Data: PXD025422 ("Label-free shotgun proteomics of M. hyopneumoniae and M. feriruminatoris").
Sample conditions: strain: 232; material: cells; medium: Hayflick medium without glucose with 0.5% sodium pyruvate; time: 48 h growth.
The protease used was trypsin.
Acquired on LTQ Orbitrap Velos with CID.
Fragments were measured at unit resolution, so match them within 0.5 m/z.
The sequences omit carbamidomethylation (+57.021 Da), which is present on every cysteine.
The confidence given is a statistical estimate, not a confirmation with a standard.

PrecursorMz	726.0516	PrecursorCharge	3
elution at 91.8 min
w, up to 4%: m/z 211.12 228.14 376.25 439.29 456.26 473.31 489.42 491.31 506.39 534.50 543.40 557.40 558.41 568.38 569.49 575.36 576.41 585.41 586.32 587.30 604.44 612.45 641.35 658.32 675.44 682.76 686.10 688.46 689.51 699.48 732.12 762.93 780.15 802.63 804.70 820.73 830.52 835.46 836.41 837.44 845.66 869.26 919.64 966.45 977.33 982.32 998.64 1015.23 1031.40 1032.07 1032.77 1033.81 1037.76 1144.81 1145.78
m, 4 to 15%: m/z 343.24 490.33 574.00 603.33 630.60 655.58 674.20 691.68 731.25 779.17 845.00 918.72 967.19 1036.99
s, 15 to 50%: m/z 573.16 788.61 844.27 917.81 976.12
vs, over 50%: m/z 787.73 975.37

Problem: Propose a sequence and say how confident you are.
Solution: {"NLDFLINSDPNLRQEFIK": 0.99}

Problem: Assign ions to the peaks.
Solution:
228.14,b2
343.24,b3
490.33,b4
491.31,b4 13C
573.16,y9^2
586.32,b5-NH3
587.30,b5-NH3 13C
603.33,b5
604.44,b5 13C
630.60,y10^2
674.20,y11^2
699.48,b6-NH3
731.25,y12^2
787.73,y13^2
844.27,y14^2
917.81,y15^2
975.37,y16^2
1032.77,b9
1033.81,b9 13C
1144.81,y9
1145.78,y9 13C

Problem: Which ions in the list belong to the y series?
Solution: y9, y10, y11, y12, y13, y14, y15 and y16.

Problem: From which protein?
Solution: Lipoprotein B (mhp390, Q600R4, Mesomycoplasma hyopneumoniae), residues 300 to 317.